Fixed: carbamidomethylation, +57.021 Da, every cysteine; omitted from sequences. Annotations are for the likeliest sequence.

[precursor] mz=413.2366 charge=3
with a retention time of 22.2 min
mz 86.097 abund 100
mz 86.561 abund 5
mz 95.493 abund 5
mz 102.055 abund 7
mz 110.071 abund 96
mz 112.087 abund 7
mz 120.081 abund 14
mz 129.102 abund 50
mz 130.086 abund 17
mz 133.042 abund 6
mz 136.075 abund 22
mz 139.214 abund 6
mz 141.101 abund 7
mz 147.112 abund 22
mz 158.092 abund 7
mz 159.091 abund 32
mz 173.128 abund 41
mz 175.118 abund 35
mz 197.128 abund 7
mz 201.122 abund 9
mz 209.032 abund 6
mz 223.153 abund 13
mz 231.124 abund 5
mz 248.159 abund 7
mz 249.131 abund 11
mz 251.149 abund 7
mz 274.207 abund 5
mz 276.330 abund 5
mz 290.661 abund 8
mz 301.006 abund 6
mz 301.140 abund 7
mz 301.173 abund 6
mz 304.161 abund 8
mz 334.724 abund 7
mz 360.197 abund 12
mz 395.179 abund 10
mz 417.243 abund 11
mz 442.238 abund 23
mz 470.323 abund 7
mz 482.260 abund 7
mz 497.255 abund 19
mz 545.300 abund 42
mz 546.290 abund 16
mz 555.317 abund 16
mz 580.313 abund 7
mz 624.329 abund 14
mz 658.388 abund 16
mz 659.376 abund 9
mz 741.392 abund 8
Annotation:
86.097: immonium L/I
102.055: immonium E
110.071: immonium H
112.087: immonium R-NH3
158.092: y1-NH3
173.128: SI-CO internal
175.118: y1
201.122: SI internal
223.153: IH-CO internal
251.149: IH internal
290.661: b5^2
304.161: y2
545.300: y5
555.317: y10^2
580.313: b5
658.388: y6
Best hit: KNSIHIGIAER
Match confidence: high, 99%
Not ruled out: none
Modified residues: none
Calculated monoisotopic mass: 1236.6939 Da
Precursor mass error: -4.8 ppm
Explained intensity: 52%
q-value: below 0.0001
Neutral mass: 1236.688 Da
Order not fixed by the main ion series: N2-H5, G7-A9

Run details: organism=Nitrospira moscoviensis. Recorded for this sample: run type: fraction series; strain: M-1; genome: NZ_CP011801.1; material: cells; medium: NOB mineral salts medium with nitrite; setting: membrane bioreactor, steady state; extract: soluble protein fraction, high pH reversed-phase fractionated; fraction: high pH fraction 8. Digestion: trypsin. Source instrument: Q Exactive.